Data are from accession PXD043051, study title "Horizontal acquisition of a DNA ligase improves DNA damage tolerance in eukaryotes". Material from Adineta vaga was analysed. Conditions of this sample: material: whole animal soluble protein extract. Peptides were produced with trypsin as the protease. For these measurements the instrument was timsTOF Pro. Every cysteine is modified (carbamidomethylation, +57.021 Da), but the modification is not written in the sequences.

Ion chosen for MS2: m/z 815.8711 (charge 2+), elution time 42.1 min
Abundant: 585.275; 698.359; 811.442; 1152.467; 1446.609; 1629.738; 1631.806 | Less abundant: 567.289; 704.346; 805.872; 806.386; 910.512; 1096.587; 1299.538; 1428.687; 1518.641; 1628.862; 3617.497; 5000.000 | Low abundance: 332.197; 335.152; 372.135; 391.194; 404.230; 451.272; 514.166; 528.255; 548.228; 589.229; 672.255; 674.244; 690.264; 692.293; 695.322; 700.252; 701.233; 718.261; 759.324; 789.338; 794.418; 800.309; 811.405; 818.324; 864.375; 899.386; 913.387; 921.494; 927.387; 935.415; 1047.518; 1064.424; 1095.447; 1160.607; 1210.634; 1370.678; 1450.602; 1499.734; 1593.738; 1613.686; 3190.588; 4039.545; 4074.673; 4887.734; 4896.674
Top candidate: LAFFGCACHYTQR [high, 99%]
PTMs: only the fixed ones
Monoisotopic mass: 1629.7181 Da
Explained intensity: 21%
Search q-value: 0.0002
Neutral mass: 1629.728 Da
What each peak is: 332.20 [b3]; 404.23 [y3]; 548.23 [y8++]; 567.29 [y4]; 704.35 [y5]; 759.32 [y12++]; 864.38 [y6]; 899.39 [a8]; 927.39 [b8]; 935.42 [y7]; 1095.45 [y8]; 1152.47 [y9]; 1299.54 [y10]; 1446.61 [y11]
Probable second peptide in the scan: EAGCNWVILGHSER, 2+, precursor 814.39. Ions: 391.19 [y3]; 528.26 [y4]; 585.28 [y5]; 698.36 [y6]; 718.26 [b6]; 811.44 [y7]; 910.51 [y8]; 1096.59 [y9]; 1210.63 [y10]